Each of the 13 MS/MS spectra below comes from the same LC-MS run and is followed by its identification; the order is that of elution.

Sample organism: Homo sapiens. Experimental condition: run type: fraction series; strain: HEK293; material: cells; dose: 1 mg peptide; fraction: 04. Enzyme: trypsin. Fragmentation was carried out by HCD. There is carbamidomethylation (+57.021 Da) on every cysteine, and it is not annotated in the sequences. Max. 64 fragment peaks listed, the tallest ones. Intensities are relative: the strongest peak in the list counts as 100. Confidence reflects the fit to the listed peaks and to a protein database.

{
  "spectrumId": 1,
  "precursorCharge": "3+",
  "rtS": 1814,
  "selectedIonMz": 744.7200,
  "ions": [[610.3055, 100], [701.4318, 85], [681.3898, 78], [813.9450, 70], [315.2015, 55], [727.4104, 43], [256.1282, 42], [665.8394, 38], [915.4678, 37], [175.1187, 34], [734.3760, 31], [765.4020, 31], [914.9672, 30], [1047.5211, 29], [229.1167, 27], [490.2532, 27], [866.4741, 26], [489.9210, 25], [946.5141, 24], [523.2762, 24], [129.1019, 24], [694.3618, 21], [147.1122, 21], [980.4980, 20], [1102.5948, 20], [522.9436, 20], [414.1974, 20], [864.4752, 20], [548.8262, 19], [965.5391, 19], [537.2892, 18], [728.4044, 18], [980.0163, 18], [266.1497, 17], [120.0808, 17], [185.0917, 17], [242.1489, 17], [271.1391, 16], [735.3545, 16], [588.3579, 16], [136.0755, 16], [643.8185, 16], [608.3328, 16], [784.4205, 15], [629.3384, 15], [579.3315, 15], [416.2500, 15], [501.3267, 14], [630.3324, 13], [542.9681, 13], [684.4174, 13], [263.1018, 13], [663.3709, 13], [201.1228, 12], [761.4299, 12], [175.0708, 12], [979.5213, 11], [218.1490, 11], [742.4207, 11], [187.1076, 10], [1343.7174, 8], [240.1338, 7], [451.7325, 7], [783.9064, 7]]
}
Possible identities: {"SSVETTPSVIQHVGQPPATPAK picked at isotope +1": "fairly confident, 90%"}
Elemental formula: C97H159N27O33; Order not fixed by the main ion series: E4-T5, P7-Q11, G14-Q15, P16-A18
Fragment matches: y1-H2O 129.1019 | y1 147.1122 | b2 175.0708 | y2-NH3 201.1228 | y2 218.1490 | b3-H2O 256.1282 | PPA internal 266.1497 | y3 315.2015 | y4 416.2500 | y7 681.3898 | y16²⁺ 813.9450 | y17²⁺ 864.4752 | y9 866.4741 | y10 965.5391 | y19²⁺ 979.5213 | y19²⁺ iso1 980.0163 | y11 1102.5948

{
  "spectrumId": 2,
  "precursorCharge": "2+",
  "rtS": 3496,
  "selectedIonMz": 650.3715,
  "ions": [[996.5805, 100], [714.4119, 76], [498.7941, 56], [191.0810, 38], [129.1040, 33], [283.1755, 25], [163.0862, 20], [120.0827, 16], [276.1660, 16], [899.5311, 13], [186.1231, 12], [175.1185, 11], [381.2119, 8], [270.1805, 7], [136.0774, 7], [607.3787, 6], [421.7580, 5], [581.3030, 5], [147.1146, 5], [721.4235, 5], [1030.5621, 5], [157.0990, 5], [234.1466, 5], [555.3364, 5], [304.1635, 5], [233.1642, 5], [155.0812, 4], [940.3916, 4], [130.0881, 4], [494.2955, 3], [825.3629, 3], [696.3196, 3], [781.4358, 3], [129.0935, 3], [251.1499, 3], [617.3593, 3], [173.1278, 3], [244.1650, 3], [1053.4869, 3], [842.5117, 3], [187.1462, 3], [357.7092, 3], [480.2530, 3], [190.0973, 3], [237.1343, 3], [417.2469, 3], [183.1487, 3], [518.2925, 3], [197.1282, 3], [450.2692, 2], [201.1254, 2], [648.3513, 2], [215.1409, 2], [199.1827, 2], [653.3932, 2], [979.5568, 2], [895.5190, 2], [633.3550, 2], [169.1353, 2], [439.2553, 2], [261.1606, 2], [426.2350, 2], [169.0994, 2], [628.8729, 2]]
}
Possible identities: {"(carb)-FIPGKPVLETR": "confident, 99%"}
Elemental formula: C60H98N16O16; Order not fixed by the main ion series: L8-E9
Fragment matches: immonium F 120.0827 | PG internal 155.0812 | a1 163.0862 | y1 175.1185 | GK internal 186.1231 | b1 191.0810 | PV internal 197.1282 | y2 276.1660 | PGK internal 283.1755 | b2 304.1635 | y6²⁺ 357.7092 | y7²⁺ 421.7580 | PVLE internal 439.2553 | y8²⁺ 450.2692 | y9²⁺ 498.7941 | y4 518.2925 | y10²⁺ 555.3364 | y5 617.3593 | y6 714.4119 | y7 842.5117 | y8 899.5311 | y9-NH3 979.5568 | y9 996.5805

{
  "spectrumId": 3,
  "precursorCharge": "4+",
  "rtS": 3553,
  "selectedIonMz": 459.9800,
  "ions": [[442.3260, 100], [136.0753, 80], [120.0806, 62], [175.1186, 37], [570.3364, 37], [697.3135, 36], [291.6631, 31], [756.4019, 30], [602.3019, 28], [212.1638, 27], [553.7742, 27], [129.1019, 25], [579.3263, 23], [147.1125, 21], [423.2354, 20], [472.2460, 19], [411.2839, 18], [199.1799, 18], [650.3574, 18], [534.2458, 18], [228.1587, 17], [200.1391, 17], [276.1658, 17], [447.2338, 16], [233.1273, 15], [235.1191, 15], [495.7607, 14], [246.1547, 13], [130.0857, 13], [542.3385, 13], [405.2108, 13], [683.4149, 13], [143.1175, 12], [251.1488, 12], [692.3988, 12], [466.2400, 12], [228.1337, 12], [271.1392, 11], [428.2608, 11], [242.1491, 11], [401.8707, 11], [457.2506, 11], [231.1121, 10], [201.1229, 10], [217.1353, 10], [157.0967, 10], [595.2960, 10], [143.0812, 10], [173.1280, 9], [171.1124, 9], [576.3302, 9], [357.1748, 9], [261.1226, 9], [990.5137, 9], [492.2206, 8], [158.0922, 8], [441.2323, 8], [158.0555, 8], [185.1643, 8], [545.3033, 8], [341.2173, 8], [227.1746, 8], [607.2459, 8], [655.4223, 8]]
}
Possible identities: {"NLEAYAANPHSFVFTR": "confident, 99%"}
Elemental formula: C84H121N23O24; Order not fixed by the main ion series: N1-L2, A4-N8, S11-V13
Fragment matches: immonium F 120.0806 | immonium Y 136.0753 | y1-NH3 158.0922 | y1 175.1186 | a2 200.1391 | b2 228.1337 | y2 276.1658 | b3 357.1748 | y3 423.2354 | y7²⁺ 447.2338 | y8²⁺ 495.7607 | y6 756.4019 | y8 990.5137

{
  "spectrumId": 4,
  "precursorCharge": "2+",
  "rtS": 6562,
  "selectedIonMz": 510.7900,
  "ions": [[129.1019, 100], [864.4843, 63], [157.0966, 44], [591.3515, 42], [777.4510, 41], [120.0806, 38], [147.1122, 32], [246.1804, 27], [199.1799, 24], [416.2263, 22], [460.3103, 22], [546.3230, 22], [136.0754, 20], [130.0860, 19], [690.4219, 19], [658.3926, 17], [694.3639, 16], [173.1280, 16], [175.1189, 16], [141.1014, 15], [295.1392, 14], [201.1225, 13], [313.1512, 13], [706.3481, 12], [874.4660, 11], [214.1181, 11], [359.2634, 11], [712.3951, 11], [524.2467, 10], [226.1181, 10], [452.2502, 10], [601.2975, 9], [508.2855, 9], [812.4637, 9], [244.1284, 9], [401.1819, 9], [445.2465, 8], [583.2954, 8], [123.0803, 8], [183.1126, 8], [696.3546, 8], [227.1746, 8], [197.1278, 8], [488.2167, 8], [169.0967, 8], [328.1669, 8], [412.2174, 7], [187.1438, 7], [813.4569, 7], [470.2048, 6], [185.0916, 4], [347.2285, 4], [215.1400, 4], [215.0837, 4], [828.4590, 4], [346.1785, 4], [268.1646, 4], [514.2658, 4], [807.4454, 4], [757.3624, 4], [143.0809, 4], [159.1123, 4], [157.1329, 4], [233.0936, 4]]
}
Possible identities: {"(carb)-LSSVMTIVK": "confident, 99%"}
Elemental formula: C44H81N11O14S; Order not fixed by the main ion series: none
Fragment matches: a1 129.1019 | y1-NH3 130.0860 | y1 147.1122 | b1 157.0966 | TI-CO internal 187.1438 | TI-H2O internal 197.1278 | MT-H2O internal 215.0837 | TI internal 215.1400 | b2-H2O 226.1181 | MT internal 233.0936 | b2 244.1284 | y2 246.1804 | b3-H2O 313.1512 | MTI-H2O internal 328.1669 | MTI internal 346.1785 | y3 359.2634 | b4-H2O 412.2174 | VMTI internal 445.2465 | y4 460.3103 | y5 591.3515 | y6 690.4219 | y7 777.4510 | y8 864.4843 | b8 874.4660

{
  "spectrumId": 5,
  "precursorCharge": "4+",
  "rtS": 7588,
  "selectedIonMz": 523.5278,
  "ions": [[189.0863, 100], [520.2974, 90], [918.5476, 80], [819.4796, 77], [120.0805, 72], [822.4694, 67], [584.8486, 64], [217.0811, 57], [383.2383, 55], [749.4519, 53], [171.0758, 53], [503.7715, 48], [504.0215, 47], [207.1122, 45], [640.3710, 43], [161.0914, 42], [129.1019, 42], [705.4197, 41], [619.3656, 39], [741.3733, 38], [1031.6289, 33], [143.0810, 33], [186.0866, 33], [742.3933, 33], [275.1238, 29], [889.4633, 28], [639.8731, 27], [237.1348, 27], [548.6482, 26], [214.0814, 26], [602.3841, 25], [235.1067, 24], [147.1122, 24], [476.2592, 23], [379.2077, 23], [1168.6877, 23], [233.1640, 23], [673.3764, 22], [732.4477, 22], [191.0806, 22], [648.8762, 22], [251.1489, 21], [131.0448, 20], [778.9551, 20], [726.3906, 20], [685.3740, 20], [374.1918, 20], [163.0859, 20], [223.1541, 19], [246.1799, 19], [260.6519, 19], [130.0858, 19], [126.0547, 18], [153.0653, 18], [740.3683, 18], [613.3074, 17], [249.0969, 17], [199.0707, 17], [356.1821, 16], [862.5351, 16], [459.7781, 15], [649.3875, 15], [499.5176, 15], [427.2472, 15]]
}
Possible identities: {"(carb)-STSESFIQHIVSLVHHVK": "confident, 99%"}
Elemental formula: C93H147N27O28; Order not fixed by the main ion series: T2-E4
Fragment matches: immonium F 120.0805 | y1-H2O 129.1019 | y1-NH3 130.0858 | b1 131.0448 | y1 147.1122 | TS-CO internal 161.0914 | TS-H2O internal 171.0758 | TS internal 189.0863 | SE-H2O internal 199.0707 | SF-CO internal 207.1122 | b2-H2O 214.0814 | SE internal 217.0811 | HI-CO internal 223.1541 | SF internal 235.1067 | VH internal 237.1348 | y2 246.1799 | HI internal 251.1489 | y4²⁺ 260.6519 | HH internal 275.1238 | VHH internal 374.1918 | IQH internal 379.2077 | y3 383.2383 | y8²⁺ 459.7781 | y4 520.2974 | y14³⁺ 548.6482 | y10²⁺ 584.8486 | y5 619.3656 | y11-H2O²⁺ 639.8731 | y11²⁺ 648.8762 | y12²⁺ 705.4197 | y6 732.4477 | y13²⁺ 778.9551 | y7 819.4796 | y14²⁺ 822.4694 | y8 918.5476 | y9 1031.6289 | y10 1168.6877

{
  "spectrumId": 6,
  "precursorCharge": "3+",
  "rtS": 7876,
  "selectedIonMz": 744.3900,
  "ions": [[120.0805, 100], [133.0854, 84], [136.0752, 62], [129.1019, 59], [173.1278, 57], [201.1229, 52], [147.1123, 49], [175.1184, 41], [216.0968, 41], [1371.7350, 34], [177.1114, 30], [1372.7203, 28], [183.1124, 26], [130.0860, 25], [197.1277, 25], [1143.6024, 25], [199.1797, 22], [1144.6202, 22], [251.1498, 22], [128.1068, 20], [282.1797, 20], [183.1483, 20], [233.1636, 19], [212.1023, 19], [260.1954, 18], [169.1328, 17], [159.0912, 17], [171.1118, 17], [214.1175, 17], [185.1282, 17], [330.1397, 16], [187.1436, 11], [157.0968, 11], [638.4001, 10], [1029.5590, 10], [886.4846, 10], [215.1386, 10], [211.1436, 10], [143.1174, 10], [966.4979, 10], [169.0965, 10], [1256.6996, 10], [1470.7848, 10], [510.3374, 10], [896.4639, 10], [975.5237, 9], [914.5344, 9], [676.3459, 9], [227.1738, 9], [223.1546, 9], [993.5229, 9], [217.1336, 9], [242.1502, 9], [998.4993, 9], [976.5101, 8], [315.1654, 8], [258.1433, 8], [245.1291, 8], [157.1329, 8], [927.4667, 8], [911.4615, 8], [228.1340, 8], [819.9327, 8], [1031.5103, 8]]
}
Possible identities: {"VTVNTNMVDLNDYLQHILK picked at isotope +1": "fairly confident, 90%"}
Elemental formula: C98H160N26O31S; Order not fixed by the main ion series: V1-T2, V3-M7, Y13-L14
Fragment matches: y1-H2O 129.1019 | y1-NH3 130.0860 | immonium Y 136.0752 | y1 147.1123 | a2 173.1278 | b2-H2O 183.1124 | y3²⁺ 187.1436 | b2 201.1229 | y2 260.1954 | b3-H2O 282.1797 | TVN internal 315.1654 | NTN internal 330.1397 | y4 510.3374 | y5 638.4001 | y7 914.5344 | y8 1029.5590 | y9 1143.6024 | y10 1256.6996 | y11 1371.7350 | y12 1470.7848

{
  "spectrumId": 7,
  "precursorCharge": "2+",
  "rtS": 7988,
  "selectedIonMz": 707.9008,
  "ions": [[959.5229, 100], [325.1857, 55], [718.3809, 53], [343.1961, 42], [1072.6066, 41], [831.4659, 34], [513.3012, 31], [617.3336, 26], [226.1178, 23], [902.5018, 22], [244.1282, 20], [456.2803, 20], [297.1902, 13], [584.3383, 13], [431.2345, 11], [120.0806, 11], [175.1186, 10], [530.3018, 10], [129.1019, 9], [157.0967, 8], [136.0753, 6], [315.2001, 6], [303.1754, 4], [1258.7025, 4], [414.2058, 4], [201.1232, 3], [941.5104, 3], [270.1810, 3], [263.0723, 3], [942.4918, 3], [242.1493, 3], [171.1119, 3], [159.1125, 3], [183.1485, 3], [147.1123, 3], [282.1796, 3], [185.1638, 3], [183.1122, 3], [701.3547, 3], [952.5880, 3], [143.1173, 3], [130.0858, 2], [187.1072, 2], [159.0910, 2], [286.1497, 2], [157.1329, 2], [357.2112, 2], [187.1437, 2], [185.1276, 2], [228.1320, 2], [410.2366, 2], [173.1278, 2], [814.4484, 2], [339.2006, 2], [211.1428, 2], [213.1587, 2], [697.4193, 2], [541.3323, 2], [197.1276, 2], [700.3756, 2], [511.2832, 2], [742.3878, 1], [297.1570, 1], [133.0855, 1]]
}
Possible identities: {"(carb)-LSVLGAITSVQQR": "confident, 99%"}
Elemental formula: C60H107N19O20; Order not fixed by the main ion series: none
Fragment matches: a1 129.1019 | LG-CO internal 143.1173 | b1 157.0967 | AI-CO internal 157.1329 | SV-CO internal 159.1125 | LG internal 171.1119 | y1 175.1186 | AI internal 185.1276 | VL-CO internal 185.1638 | SV internal 187.1072 | VL internal 213.1587 | b2-H2O 226.1178 | VQ internal 228.1320 | LGA internal 242.1493 | b2 244.1282 | VLG internal 270.1810 | y2-NH3 286.1497 | y2 303.1754 | a3 315.2001 | b3-H2O 325.1857 | b3 343.1961 | SVLG internal 357.2112 | y3-NH3 414.2058 | y3 431.2345 | b4 456.2803 | b5 513.3012 | y4 530.3018 | b6 584.3383 | y5 617.3336 | b7 697.4193 | y6-H2O 700.3756 | y6-NH3 701.3547 | y6 718.3809 | y7 831.4659 | y8 902.5018 | y9-H2O 941.5104 | y9-NH3 942.4918 | y9 959.5229 | y10 1072.6066 | y12 1258.7025

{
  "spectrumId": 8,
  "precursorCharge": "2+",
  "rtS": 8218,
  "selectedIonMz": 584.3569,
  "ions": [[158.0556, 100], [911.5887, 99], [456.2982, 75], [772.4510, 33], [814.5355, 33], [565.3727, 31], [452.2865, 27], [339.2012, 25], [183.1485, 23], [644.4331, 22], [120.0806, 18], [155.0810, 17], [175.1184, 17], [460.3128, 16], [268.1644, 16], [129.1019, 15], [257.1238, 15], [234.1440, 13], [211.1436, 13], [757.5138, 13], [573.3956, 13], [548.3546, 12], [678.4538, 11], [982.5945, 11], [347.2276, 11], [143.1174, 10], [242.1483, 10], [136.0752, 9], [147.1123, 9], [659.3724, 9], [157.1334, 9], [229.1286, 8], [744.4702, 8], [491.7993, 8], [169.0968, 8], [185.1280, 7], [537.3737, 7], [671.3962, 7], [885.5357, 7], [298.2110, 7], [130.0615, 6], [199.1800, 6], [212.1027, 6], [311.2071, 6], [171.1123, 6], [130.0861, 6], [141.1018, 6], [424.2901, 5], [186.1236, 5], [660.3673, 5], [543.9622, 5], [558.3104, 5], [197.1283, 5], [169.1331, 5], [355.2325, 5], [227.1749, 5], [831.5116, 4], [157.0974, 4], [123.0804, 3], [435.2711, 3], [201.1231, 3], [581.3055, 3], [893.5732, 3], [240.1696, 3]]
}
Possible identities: {"(carb)-NVPGLAILLSK": "confident, 99%"}
Elemental formula: C53H94N14O15; Order not fixed by the main ion series: none
Fragment matches: y1-H2O 129.1019 | a1 130.0615 | y1-NH3 130.0861 | GL-CO internal 143.1174 | y1 147.1123 | PG internal 155.0810 | LA-CO internal 157.1334 | b1 158.0556 | VP-CO internal 169.1331 | GL internal 171.1123 | LA internal 185.1280 | VP internal 197.1283 | IL-CO internal 199.1800 | LS internal 201.1231 | IL internal 227.1749 | a2 229.1286 | y2 234.1440 | GLA internal 242.1483 | b2 257.1238 | PGL internal 268.1644 | LAI internal 298.2110 | PGLA internal 339.2012 | y3 347.2276 | GLAI internal 355.2325 | PGLAI internal 452.2865 | y9²⁺ 456.2982 | y4 460.3128 | PGLAIL internal 565.3727 | y5 573.3956 | y6 644.4331 | y7 757.5138 | y8 814.5355 | y9-H2O 893.5732 | y9 911.5887

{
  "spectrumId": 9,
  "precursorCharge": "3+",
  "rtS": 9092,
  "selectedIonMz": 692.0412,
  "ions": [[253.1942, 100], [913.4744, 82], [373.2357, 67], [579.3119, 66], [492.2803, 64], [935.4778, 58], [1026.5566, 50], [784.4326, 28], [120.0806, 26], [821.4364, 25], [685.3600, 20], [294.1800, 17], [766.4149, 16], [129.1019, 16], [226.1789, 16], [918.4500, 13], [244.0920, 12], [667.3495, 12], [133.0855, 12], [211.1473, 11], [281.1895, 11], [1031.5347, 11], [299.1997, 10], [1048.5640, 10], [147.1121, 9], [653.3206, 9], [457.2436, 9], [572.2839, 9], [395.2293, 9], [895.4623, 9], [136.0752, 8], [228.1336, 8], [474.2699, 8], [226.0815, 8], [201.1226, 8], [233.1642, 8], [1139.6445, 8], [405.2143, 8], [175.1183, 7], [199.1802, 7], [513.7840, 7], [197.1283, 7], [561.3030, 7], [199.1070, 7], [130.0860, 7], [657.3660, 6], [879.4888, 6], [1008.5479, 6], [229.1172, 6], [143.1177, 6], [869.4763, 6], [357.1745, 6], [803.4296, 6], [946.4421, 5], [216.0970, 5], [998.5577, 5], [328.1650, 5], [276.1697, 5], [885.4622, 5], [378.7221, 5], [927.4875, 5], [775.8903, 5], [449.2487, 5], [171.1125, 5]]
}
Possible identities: {"FLSHSLVELLNQ(deam)ISPTFK": "confident, 98%"}
Elemental formula: C97H152N22O28; Order not fixed by the main ion series: F1-S5, Q12-I13
Fragment matches: immonium F 120.0806 | y1-H2O 129.1019 | y1-NH3 130.0860 | y1 147.1121 | PT-CO internal 171.1125 | PT internal 199.1070 | LS internal 201.1226 | NQ(deam)-CO internal 216.0970 | LN internal 228.1336 | VE internal 229.1172 | a2 233.1642 | NQ(deam) internal 244.0920 | y2-H2O 276.1697 | y2 294.1800 | LNQ(deam) internal 357.1745 | y3 395.2293 | b8²⁺ 457.2436 | y4-H2O 474.2699 | y4 492.2803 | b9²⁺ 513.7840 | y5-H2O 561.3030 | b5 572.2839 | y5 579.3119 | a6 657.3660 | b6-H2O 667.3495 | b6 685.3600 | b7-H2O 766.4149 | b7 784.4326 | y7-H2O 803.4296 | y7 821.4364 | b8-H2O 895.4623 | b8 913.4744 | y8-NH3 918.4500 | y8 935.4778 | a9 998.5577 | b9-H2O 1008.5479 | b9 1026.5566 | y9-NH3 1031.5347 | y9 1048.5640 | b10 1139.6445

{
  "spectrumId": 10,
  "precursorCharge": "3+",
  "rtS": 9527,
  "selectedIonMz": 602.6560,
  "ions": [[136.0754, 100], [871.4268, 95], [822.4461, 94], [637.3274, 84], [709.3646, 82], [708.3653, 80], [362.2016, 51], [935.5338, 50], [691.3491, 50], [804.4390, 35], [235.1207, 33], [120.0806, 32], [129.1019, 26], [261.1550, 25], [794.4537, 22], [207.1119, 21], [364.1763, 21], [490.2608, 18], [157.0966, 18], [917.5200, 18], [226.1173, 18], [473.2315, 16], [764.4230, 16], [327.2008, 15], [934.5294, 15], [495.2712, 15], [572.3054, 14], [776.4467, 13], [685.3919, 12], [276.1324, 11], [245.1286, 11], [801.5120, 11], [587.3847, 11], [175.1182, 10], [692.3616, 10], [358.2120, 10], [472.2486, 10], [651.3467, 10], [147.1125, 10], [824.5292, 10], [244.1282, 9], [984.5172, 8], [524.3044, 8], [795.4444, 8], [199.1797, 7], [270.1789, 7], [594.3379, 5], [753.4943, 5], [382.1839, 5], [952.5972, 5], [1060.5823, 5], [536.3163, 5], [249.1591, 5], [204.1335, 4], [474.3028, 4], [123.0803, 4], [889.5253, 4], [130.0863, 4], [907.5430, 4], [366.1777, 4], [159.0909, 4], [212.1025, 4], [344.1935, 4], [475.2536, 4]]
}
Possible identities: {"HPFIVDLIYAFQTGGK": "confident, 99%"}
Elemental formula: C87H128N20O22; Order not fixed by the main ion series: H1-P2
Fragment matches: immonium F 120.0806 | y1-H2O 129.1019 | y1-NH3 130.0863 | immonium Y 136.0754 | y1 147.1125 | y2 204.1335 | b2 235.1207 | y3-NH3 244.1282 | PF internal 245.1286 | y3 261.1550 | FQ internal 276.1324 | y4-H2O 344.1935 | PFI internal 358.2120 | y4 362.2016 | b3-H2O 364.1763 | b3 382.1839 | y5-H2O 472.2486 | y5-NH3 473.2315 | FIVD internal 475.2536 | y5 490.2608 | b4 495.2712 | PFIVD internal 572.3054 | b5 594.3379 | y6 637.3274 | PFIVDL internal 685.3919 | b6-H2O 691.3491 | y7 708.3653 | b6 709.3646 | a7 794.4537 | b7-H2O 804.4390 | b7 822.4461 | y8 871.4268 | a8 907.5430 | b8-H2O 917.5200 | b8 935.5338 | y9 984.5172

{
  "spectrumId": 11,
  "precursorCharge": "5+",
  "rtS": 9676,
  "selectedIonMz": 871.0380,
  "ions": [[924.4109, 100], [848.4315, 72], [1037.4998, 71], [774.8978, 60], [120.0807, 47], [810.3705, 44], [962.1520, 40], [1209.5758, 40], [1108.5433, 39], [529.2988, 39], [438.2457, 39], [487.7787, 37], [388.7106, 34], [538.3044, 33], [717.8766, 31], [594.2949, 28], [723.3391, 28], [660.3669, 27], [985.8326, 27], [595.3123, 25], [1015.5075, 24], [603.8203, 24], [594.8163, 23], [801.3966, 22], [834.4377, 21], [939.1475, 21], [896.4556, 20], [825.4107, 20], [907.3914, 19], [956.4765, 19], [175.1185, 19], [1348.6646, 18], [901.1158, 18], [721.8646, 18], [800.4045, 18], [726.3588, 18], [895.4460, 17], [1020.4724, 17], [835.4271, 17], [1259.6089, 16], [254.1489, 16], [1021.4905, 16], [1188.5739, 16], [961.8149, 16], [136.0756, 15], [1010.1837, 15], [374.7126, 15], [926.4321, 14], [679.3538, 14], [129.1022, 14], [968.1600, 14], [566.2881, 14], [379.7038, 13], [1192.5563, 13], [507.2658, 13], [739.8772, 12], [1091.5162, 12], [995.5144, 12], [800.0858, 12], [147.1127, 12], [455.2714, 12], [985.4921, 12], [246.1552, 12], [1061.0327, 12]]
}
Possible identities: {"(carb)-RAALPSHVVTMLDNFPTNLHPMSQLSAAVTALNSESNFAR": "confident, 99%"}
Elemental formula: C188H300N56O59S2; Order not fixed by the main ion series: R1-L4, P5-H7, P16-Q24, L25-V29, N37-F38
Fragment matches: immonium F 120.0807 | y1 175.1185 | y2 246.1552 | b7-H2O²⁺ 379.7038 | b7²⁺ 388.7106 | b8²⁺ 438.2457 | b4 455.2714 | b9²⁺ 487.7787 | y4 507.2658 | b10-H2O²⁺ 529.2988 | b10²⁺ 538.3044 | y5 594.2949 | b11-H2O²⁺ 594.8163 | b11-NH3²⁺ 595.3123 | b11²⁺ 603.8203 | b12²⁺ 660.3669 | b13²⁺ 717.8766 | y6 723.3391 | b14²⁺ 774.8978 | y7 810.3705 | b15²⁺ 848.4315 | b24³⁺ 901.1158 | y8-NH3 907.3914 | y8 924.4109 | y9-NH3 1020.4724 | y9 1037.4998 | y10-NH3 1091.5162 | y10 1108.5433 | y11-NH3 1192.5563 | y11 1209.5758

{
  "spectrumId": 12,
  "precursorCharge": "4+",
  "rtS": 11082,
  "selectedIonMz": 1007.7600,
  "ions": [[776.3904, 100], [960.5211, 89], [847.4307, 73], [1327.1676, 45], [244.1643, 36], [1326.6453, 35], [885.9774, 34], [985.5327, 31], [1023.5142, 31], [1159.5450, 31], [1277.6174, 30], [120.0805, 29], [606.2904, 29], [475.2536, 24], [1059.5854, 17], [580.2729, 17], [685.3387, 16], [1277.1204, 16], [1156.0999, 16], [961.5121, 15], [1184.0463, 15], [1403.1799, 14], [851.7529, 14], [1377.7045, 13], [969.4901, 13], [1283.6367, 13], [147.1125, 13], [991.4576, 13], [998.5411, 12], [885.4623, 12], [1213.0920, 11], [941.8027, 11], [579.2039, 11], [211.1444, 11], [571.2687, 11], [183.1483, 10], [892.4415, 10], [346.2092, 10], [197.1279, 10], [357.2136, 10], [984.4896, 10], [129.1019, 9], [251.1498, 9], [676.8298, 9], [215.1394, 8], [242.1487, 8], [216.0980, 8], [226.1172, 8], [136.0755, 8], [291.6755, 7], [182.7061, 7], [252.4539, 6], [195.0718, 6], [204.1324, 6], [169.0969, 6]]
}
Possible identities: {"APPPHQSTQSQPLASGSFLHQLDQVTSQVLAGLMEAQK picked at isotope +1": "fairly confident, 85%", "anything else": "doubtful, 15%"}
Elemental formula: C175H280N50O57S; Order not fixed by the main ion series: A1-P2, P3-Q11, P12-L13, A14-D23, T26-Q28, G32-L33, A36-Q37
Fragment matches: immonium F 120.0805 | y1-H2O 129.1019 | y1 147.1125 | b2 169.0969 | PL-CO internal 183.1483 | PL internal 211.1444 | QS internal 216.0980 | QP internal 226.1172 | QL internal 242.1487 | LH internal 251.1498 | y3 346.2092 | y4 475.2536 | b11-H2O²⁺ 571.2687 | b11²⁺ 580.2729 | y5 606.2904 | b13-NH3²⁺ 676.8298 | b13²⁺ 685.3387 | y7 776.3904 | y8 847.4307 | b24³⁺ 851.7529 | y9 960.5211 | y10 1059.5854 | b11 1159.5450 | b23²⁺ 1213.0920 | b24²⁺ 1277.1204 | b24²⁺ iso1 1277.6174 | b25²⁺ 1326.6453 | y26-NH3²⁺ 1377.7045

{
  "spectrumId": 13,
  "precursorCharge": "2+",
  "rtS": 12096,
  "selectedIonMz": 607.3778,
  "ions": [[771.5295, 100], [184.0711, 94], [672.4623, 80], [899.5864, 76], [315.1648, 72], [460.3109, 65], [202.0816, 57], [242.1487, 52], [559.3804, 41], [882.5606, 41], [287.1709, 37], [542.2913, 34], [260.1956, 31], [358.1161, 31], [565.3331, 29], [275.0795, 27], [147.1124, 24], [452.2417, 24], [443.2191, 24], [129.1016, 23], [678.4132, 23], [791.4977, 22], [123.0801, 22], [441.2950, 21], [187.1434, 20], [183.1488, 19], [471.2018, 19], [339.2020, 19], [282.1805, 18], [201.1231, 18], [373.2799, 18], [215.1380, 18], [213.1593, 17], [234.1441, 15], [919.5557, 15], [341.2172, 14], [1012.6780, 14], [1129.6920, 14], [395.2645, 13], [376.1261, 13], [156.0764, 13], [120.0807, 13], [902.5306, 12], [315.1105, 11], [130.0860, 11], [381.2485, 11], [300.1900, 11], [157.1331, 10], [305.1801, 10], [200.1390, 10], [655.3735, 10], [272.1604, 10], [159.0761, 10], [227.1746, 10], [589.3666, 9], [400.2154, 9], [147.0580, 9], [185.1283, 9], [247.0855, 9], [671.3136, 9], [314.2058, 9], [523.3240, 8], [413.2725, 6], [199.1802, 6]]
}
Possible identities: {"(carb)-SALQVLVSILK": "confident, 99%"}
Elemental formula: C55H100N14O16; Order not fixed by the main ion series: S1-A2
Fragment matches: y1-H2O 129.1016 | y1-NH3 130.0860 | y1 147.1124 | AL-CO internal 157.1331 | b2-H2O 184.0711 | AL internal 185.1283 | IL-CO internal 199.1802 | SI internal 201.1231 | b2 202.0816 | VL internal 213.1593 | IL internal 227.1746 | LQ internal 242.1487 | y2 260.1956 | LVS-H2O internal 282.1805 | a3 287.1709 | LVS internal 300.1900 | SIL internal 314.2058 | b3 315.1648 | LQV internal 341.2172 | y3 373.2799 | LVSI internal 413.2725 | y8-H2O²⁺ 441.2950 | b4 443.2191 | y4 460.3109 | b5 542.2913 | y5 559.3804 | b6 655.3735 | y6 672.4623 | y7 771.5295 | y8-NH3 882.5606 | y8 899.5864 | y9 1012.6780